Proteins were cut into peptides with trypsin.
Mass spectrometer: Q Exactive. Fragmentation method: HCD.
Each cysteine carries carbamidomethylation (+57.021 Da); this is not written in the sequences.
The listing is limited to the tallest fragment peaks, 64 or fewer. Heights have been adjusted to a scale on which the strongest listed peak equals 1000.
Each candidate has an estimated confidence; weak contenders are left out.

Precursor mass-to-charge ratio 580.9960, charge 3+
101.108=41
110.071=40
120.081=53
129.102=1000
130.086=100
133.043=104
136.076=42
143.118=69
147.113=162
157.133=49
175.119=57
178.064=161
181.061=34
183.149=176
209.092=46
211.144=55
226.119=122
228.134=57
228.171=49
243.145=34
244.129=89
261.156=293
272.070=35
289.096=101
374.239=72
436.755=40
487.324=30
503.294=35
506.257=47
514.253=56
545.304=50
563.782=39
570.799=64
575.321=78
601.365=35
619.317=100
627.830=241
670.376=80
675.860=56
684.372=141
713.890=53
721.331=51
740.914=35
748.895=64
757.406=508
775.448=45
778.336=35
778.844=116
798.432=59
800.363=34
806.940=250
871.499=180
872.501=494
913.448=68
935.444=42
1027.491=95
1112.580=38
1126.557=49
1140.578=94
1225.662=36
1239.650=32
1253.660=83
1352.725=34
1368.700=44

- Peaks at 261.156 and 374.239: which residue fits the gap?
  Observed 113.083, residue mass 113.084, matched to leucine or isoleucine (L/I).

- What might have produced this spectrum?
  KVSGQGRDQALNLLNK
Match confidence: very strong, 99%

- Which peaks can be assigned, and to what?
  101.108 -> a1; 129.102 -> y1-H2O; 130.086 -> y1-NH3; 147.113 -> y1; 211.144 -> b2-NH3; 228.171 -> b2; 243.145 -> y2-H2O; 244.129 -> y2-NH3; 261.156 -> y2; 374.239 -> y3; 487.324 -> y4; 575.321 -> parent-NH3+++; 601.365 -> y5; 619.317 -> b12-NH3++; 627.830 -> b12++; 675.860 -> b13-NH3++; 684.372 -> b13++; 713.890 -> y13++; 740.914 -> b14++; 748.895 -> y14-NH3++; 757.406 -> y14++; 798.432 -> y15-NH3++; 806.940 -> y15++; 1352.725 -> y12-NH3

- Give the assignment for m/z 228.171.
  For m/z 228.171, the assignment is b2: the first 2 residues (KV), charge 1+.

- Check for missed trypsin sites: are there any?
  2 (after K1 and R7).